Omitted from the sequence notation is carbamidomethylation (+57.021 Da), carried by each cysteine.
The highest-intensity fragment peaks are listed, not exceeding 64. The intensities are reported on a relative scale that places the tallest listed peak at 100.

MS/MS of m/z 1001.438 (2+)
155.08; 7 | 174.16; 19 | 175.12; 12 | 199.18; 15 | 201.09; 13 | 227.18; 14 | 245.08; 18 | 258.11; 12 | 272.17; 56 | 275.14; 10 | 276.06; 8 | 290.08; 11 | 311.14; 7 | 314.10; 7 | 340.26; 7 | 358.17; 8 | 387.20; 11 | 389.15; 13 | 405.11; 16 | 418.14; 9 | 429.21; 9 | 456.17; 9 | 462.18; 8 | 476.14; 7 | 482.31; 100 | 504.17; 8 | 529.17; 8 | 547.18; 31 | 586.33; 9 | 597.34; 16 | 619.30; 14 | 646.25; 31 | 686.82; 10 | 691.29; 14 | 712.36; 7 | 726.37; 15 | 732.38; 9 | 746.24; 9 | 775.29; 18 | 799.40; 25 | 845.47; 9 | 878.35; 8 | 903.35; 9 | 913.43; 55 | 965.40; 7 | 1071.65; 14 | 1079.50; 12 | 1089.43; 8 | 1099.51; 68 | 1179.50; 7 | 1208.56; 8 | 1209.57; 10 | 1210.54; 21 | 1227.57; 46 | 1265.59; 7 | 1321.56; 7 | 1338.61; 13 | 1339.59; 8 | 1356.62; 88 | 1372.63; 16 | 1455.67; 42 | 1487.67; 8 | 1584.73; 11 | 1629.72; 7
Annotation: 175.12: y1+, 272.17: y2+, 482.31: y4+, 597.34: y5+, 712.36: y6+, 799.40: y7+, 913.43: y8+, 1099.51: y9+, 1227.57: y10+, 1356.62: y11+, 1455.67: y12+, 1584.73: y13+, 258.11: b3+, 418.14: b4+, 547.18: b5+, 646.25: b6+, 775.29: b7+, 903.35: b8+, 1089.43: b9+, 1209.57: y10-H2O+, 1210.54: y10-NH3+, 1338.61: y11-H2O+, 1339.59: y11-NH3+, 529.17: b5-H2O+, 276.06: int(DC), 290.08: int(CE), 389.15: int(CEV), 405.11: int(DCE), 476.14: int(ADCE)
Best hit: AADCEVEQWNSDDPIPR
Confidence in the match: 90%
Theoretical neutral mass: 2000.8534 Da
Matched intensity: 68%
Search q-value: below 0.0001
Order not fixed by the main ion series: A1-D3, P14-I15

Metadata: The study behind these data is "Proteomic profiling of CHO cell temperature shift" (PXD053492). Source species: Cricetulus griseus. Sample details: strain: CHO-K1 (monoclonal antibody producing); material: cells; medium: SFM-II; treatment: temperature shift to 31 °C. The digestion used trypsin. Fragmentation was carried out by HCD, with Orbitrap Eclipse as the instrument.